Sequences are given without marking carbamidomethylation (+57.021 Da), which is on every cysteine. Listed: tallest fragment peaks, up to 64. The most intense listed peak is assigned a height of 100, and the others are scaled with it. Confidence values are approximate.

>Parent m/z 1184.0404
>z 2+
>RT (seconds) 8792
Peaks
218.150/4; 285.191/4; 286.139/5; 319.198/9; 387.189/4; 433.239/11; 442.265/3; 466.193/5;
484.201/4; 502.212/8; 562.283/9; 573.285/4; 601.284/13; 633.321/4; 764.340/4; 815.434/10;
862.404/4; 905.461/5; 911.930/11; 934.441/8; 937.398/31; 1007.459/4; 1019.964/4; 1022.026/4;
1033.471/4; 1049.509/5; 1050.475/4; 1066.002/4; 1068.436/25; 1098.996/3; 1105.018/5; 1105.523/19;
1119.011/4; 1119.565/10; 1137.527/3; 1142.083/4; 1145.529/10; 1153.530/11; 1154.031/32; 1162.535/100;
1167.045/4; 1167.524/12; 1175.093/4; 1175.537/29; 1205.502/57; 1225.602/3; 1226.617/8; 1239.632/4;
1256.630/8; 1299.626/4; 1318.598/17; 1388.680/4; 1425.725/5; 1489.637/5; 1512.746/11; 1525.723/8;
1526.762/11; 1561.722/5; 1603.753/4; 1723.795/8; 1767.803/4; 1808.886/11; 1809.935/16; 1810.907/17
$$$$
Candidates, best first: {"DGLTDVYNK(carb)IHMGSCAENTAK": 0.98}
Mods: carbamylation on K9
Error: +1.3 ppm
Taxon: Homo sapiens
Order not shown by the fragments: D1-L3, N8-K9, G13-C15, A20-K21
Marked peaks: y2 (218.150) | y3 (319.198) | y4 (433.239) | y5 (562.283) | y6 (633.321) | y9 (937.398) | y10 (1068.436) | y11 (1205.502) | y12 (1318.598) | y14 (1603.753) | b3 (286.139) | b4 (387.189) | b5 (502.212) | b6 (601.284) | b7 (764.340) | b9 (1049.509) | b11 (1299.626) | b5-H2O (484.201) | b10-NH3 (1145.529) | b10-NH3++ (573.285) | precursor-NH3++ (1175.537)

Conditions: Biological source: Homo sapiens. Recorded for this sample: strain: LoVo. The protease here was trypsin. The experiment used HCD for fragmentation.